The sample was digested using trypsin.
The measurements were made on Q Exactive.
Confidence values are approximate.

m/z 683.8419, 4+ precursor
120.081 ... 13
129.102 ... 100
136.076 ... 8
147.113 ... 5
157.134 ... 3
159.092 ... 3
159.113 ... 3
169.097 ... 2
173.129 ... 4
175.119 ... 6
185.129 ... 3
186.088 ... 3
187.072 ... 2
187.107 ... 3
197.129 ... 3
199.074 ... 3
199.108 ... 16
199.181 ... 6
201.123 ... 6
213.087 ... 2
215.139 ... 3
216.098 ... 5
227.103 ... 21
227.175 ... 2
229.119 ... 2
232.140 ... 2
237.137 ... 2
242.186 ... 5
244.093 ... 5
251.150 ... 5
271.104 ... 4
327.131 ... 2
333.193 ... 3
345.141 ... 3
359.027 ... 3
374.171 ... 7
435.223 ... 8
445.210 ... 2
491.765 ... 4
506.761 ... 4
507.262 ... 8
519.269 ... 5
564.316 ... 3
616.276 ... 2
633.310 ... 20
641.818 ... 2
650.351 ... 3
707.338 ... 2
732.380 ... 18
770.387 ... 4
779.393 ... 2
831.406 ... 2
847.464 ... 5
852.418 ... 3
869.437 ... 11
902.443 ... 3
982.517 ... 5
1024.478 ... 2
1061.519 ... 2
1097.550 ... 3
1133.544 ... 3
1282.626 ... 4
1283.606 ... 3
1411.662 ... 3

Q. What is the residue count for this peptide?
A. It has 23 residues.

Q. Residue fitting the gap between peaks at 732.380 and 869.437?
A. A residue mass of 137.059, that of histidine (H), matches the observed gap of 137.057.

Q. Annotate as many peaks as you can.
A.
633.310: y5
732.380: y6
120.081: immonium F
869.437: y7
136.076: immonium Y
435.223: y7++
374.171: internal PEF
175.119: y1
242.186: b2
982.517: y8
519.269: y4
770.387: y13++
506.761: b9-H2O++
1282.626: y11
491.765: y8++
852.418: y7-NH3
1097.550: y9
902.443: y15++
159.092: immonium W
1411.662: y12
345.141: internal NET
327.131: internal NET-H2O
232.140: y2
641.818: y11++
445.210: internal PEFA

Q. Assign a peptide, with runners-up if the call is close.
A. IKPEFANETYKEGQDIHVNWTGR (99%)